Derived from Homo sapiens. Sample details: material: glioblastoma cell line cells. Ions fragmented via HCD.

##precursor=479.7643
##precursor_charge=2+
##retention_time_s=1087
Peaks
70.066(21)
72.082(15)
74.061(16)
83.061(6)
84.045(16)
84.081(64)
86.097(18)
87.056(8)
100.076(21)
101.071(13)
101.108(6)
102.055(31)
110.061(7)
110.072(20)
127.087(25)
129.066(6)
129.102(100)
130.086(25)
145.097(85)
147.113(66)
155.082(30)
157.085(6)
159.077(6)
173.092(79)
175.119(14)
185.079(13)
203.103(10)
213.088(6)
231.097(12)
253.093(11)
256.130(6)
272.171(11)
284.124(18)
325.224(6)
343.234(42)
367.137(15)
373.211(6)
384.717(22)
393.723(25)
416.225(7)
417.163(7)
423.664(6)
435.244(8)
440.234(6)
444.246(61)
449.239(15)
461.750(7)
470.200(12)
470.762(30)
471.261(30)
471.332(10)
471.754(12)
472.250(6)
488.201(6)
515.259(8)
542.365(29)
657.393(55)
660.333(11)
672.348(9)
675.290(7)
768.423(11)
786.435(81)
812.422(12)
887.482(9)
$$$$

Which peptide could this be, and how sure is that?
{"ATEDAKPVK": 0.99}

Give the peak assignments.
mz,ion
129.10,y1-H2O
145.10,a2
786.44,y7
173.09,b2
147.11,y1
84.08,Imm-K-NH3
444.25,y8++
657.39,y6
343.23,y3
102.06,Imm-E
155.08,b2-H2O
471.26,precursor-H2O++ isotope
470.76,precursor-H2O++
542.37,y5
130.09,y1-NH3
393.72,y7++
384.72,y7-H2O++
70.07,Imm-P
284.12,b3-H2O
84.05,Imm-E-H2O
74.06,Imm-T
72.08,Imm-V
231.10,int TE
812.42,b8
768.42,y7-H2O
471.33,y4
203.10,int TE-CO
887.48,y8
435.24,y8-H2O++
417.16,b4
488.20,b5
213.09,int TE-H2O
101.11,Imm-K
325.22,y3-H2O

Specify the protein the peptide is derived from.
STAGA complex 65 subunit gamma (SUPT7L, O94864), residues 266 to 274.

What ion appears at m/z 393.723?
What appears at m/z 393.723 is y7++, namely the last 7 residues (EDAKPVK), charge 2+.